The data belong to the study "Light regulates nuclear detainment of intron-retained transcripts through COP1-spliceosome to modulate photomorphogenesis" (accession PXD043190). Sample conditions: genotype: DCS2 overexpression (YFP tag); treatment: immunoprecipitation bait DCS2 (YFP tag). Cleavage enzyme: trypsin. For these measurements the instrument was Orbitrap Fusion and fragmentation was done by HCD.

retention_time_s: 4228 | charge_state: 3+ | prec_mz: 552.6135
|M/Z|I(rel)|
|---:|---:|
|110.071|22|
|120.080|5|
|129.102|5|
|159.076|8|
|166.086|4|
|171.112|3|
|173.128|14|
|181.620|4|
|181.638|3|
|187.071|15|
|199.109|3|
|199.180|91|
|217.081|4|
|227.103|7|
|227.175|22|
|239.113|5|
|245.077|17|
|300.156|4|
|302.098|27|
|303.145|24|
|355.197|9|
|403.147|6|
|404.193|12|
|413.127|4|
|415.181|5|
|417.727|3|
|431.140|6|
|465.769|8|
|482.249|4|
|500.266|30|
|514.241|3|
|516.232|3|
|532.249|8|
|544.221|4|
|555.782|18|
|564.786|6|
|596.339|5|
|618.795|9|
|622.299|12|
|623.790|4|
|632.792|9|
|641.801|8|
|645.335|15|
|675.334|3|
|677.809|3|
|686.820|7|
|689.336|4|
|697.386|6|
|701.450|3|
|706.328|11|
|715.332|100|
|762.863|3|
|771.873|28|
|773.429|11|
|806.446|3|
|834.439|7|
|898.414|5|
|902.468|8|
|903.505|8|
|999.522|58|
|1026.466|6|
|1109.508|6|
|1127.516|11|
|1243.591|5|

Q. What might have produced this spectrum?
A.
* LLGEDEPEKLQTHF 99%

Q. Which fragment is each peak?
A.
- 166.086: y1
- 303.145: y2
- 404.193: y3
- 532.249: y4
- 645.335: y5
- 773.429: y6
- 902.468: y7
- 999.522: y8
- 500.266: y8^2+
- 564.786: y9^2+
- 1243.591: y10
- 622.299: y10^2+
- 686.820: y11^2+
- 715.332: y12^2+
- 771.873: y13^2+
- 227.175: b2
- 514.241: y4-H2O
- 555.782: y9-H2O^2+
- 706.328: y12-H2O^2+
- 762.863: y13-H2O^2+
- 199.180: a2
- 159.076: int(GE-CO)
- 171.112: int(LG)
- 187.071: int(GE)
- 199.109: int(EP-CO)
- 217.081: int(ED-CO)
- 227.103: int(EP)
- 239.113: int(TH)
- 245.077: int(ED)
- 300.156: int(LGE)
- 302.098: int(GED)
- 355.197: int(PEK)
- 415.181: int(LGED)
- 431.140: int(GEDE)
- 596.339: int(PEKLQ)
- 697.386: int(PEKLQT)
- 110.071: H immonium
- 120.080: F immonium

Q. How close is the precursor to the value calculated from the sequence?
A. The calculated m/z equals 552.6140; accordingly, the error equals -1.0 ppm.

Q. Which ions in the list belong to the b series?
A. b2.